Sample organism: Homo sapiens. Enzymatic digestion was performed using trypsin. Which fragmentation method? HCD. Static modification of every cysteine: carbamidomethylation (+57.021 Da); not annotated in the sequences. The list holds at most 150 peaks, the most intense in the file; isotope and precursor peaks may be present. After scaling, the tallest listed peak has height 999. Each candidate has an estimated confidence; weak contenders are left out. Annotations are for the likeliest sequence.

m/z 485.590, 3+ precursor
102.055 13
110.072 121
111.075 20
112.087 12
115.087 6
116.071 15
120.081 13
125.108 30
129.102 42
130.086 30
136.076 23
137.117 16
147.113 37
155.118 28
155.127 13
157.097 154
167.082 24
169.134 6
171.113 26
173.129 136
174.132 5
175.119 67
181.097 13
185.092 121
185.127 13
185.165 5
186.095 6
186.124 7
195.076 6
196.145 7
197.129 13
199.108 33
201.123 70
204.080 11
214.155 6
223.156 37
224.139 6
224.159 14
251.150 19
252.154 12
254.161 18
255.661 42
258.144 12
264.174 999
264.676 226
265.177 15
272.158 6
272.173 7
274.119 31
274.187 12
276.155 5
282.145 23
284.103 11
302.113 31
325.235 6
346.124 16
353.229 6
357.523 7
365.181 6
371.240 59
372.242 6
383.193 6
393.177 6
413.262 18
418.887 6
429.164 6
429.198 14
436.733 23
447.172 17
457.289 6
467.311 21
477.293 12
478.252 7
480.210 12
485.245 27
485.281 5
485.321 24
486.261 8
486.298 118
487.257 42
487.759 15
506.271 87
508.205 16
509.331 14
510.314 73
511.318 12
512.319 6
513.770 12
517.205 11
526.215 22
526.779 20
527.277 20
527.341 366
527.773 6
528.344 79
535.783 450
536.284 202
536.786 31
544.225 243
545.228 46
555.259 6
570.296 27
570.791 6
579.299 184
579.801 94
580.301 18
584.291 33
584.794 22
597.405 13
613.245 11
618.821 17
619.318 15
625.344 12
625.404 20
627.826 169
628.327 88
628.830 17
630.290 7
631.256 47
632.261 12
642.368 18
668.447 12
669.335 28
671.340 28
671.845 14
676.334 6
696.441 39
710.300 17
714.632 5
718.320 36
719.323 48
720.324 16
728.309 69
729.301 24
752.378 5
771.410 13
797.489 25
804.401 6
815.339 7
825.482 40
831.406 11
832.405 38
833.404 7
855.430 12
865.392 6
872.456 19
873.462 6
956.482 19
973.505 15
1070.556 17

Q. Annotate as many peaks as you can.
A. 175.119 y1 +R, 274.187 y2 +V, 527.341 y4 +PR, 264.174 y4^2, 642.368 y5 +D, 771.410 y6 +E, 872.456 y7 +T, 436.733 y7^2, 973.505 y8 +T, 487.257 y8^2, 1070.556 y9 +P, 535.783 y9^2, 579.299 y10^2 +S, 627.826 y11^2 +P, 418.887 y11^3, 671.340 y12^2 +S, 201.123 b2 +LS, 413.262 y3-17, 509.331 y4-18, 510.314 y4-17, 255.661 y4-17^2, 625.344 y5-17, 855.430 y7-17, 956.482 y8-17, 478.252 y8-18^2, 526.779 y9-18^2, 570.296 y10-18^2, 618.821 y11-18^2, 173.129 a2, 157.097 SP-28 internal, 167.082 SP-18 internal, 171.113 PT-28 internal, 181.097 PT-18 internal, 185.092 SP internal, 199.108 PT internal, 254.161 PR internal, 282.145 PSP internal, 346.124 TED internal, 353.229 PRV internal, 383.193 PSPT internal, 429.198 PTTE internal, 447.172 TTED internal, 544.225 PTTED internal, 102.055 Imm-E, 112.087 Imm-R-17, 174.132 a2 M+1, 186.095 SP internal M+1, 264.676 y4^2 M+1, 265.177 y4^2 M+2, 487.759 y8^2 M+1, 511.318 y4-17 M+1, 512.319 y4-17 M+2, 527.277 y9-18^2 M+1, 527.773 y9-18^2 M+2, 528.344 y4 M+1, 536.284 y9^2 M+1, 536.786 y9^2 M+2, 545.228 PTTED internal M+1, 579.801 y10^2 M+1, 580.301 y10^2 M+2, 619.318 y11-18^2 M+1, 628.327 y11^2 M+1, 628.830 y11^2 M+2, 671.845 y12^2 M+1, 873.462 y7 M+1

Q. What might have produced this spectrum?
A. {"LSPSPTTEDPRVR": "99%"}